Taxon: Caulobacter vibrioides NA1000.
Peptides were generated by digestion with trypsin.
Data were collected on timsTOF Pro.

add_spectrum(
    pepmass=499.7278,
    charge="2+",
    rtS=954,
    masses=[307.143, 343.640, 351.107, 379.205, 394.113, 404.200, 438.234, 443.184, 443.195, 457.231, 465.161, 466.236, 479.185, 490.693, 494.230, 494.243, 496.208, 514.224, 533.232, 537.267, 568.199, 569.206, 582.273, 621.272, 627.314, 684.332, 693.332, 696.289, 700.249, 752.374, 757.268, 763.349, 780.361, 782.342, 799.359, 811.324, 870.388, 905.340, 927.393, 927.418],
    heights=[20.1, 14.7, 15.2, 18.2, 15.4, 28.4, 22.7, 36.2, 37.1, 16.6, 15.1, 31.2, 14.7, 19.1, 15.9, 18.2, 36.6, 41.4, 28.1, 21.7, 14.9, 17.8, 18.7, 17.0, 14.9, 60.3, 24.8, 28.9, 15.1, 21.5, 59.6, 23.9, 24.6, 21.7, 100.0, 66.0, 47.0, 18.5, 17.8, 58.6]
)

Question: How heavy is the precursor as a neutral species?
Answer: Result 997.441 Da; calc: (m/z − 1.00728) × 2.

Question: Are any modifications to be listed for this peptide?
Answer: No, there is none to report.

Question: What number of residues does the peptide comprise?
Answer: 11 amino acid residues.

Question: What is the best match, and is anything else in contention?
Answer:
  AGADGIAHSAE 0.99

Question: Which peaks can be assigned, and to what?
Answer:
y4	443.184
y5-H2O	496.208
y5	514.224
y6	627.314
y7	684.332
b8	693.332
a9	752.374
b9	780.361
y8	799.359
y9	870.388
y10	927.418